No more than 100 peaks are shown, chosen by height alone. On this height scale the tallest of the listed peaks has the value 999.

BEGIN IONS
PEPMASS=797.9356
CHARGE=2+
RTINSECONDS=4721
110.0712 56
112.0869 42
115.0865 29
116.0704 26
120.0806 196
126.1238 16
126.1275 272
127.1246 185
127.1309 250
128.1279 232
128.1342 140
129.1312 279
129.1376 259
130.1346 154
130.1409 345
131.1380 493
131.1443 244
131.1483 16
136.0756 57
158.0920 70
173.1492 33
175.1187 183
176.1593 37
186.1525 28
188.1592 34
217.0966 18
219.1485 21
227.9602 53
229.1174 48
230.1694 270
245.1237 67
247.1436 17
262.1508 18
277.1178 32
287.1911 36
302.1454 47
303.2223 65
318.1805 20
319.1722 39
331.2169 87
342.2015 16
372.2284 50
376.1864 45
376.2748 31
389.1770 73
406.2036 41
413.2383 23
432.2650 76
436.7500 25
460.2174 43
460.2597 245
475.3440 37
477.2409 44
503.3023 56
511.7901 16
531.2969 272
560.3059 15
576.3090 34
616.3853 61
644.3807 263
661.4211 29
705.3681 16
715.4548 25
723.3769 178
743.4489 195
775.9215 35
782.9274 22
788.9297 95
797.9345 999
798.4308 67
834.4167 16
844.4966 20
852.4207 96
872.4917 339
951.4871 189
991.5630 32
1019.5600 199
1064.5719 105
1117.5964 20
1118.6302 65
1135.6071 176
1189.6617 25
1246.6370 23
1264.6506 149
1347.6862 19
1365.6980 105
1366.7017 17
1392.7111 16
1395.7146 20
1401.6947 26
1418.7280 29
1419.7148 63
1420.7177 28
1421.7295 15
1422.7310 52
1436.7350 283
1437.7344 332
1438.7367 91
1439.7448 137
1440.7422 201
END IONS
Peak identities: precursor^2 (797.9345), tag reporter (131.1380), tag reporter (130.1409), b(6) (872.4917), tag reporter (129.1312), tag reporter (126.1275), b(3) (531.2969), intact tag (230.1694), b(4) (644.3807), tag reporter (129.1376), tag reporter (127.1309), b(2) (460.2597), tag reporter (131.1443), tag reporter (128.1279), b(7) (1019.5600), Imm-F (120.0806), b(5) (743.4489), y(9) (951.4871), tag reporter (127.1246), y(1) (175.1187), y(7) (723.3769), y(11) (1135.6071), tag reporter (130.1346), y(12) (1264.6506), tag reporter (128.1342), y(10) (1064.5719), y(8) (852.4207), precursor-H2O^2 (788.9297), b(1) (331.2169), a(2) (432.2650), y(4)-NH3 (389.1770), y(1)-NH3 (158.0920), y(2)-NH3 (245.1237), precursor^2 iso1 (798.4308), a(1) (303.2223), b(8) (1118.6302), a(4) (616.3853), a(3) (503.3023), internal VE (229.1174), y(3)-NH3 (302.1454), internal VEF (376.1864), y(5) (477.2409), y(5)-NH3 (460.2174), Imm-R-NH3 (112.0869), y(4) (406.2036), y(3) (319.1722), y(6) (576.3090), a(7) (991.5630), internal EF (277.1178), b(9) (1189.6617), a(5) (715.4548), y(12)-H2O (1246.6370), internal EAIV (413.2383), internal FV-CO (219.1485), a(6) (844.4966), internal FVA (318.1805), y(11)-H2O (1117.5964), y(2) (262.1508), internal FV (247.1436), internal IVE (342.2015), tag reporter (126.1238), y(8)-H2O (834.4167), tag reporter (131.1483), y(7)-H2O (705.3681)
Candidate sequences:
#1 [+229.1629]-TEAIVEFVASGSR | very strong
Mods: a TMT 6/10/11-plex tag on the N-terminus
Chemical formula: C67[13C]4H116N17[15N]O23
Matched intensity: 80%
Bonds covered: 12 of 12
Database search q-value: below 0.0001
Residues whose order the peaks leave open: none

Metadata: Species of origin: Drosophila melanogaster. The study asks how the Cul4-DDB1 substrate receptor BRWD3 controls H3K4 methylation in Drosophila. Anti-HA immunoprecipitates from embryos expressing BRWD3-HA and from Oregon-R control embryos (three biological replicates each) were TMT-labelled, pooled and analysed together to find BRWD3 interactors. The peptides come from proteins digested with trypsin. Spectra were recorded on Orbitrap Fusion using HCD fragmentation.